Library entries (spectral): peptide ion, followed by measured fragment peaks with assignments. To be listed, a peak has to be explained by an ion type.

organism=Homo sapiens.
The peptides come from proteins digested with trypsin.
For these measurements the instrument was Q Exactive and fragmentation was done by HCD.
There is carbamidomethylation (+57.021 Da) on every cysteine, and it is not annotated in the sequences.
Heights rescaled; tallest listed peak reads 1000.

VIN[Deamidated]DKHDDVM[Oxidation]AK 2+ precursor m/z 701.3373
185.165,1000[a2]  129.102,711[y1-H2O]  669.340,520[parent-CH4SO 2+]  831.365,375[y7]  767.367,345[y7-CH4SO]  213.159,296[b2]
1189.506,286[y10]  147.113,272[y1]  694.302,226[y6]  218.149,218[y2]  365.184,217[y3]  619.803,202[y11-CH4SO 2+]
537.745,133[y9 2+]  416.185,126[y7 2+]  464.254,126[y4]  651.808,122[y11 2+]  938.417,111[b8]  400.257,110[y4-CH4SO]
244.129,104[int(DK)]  692.830,92[parent-NH3 2+]  630.304,87[y6-CH4SO]  301.187,74[y3-CH4SO]  110.072,72[H immonium]
Probability: 99%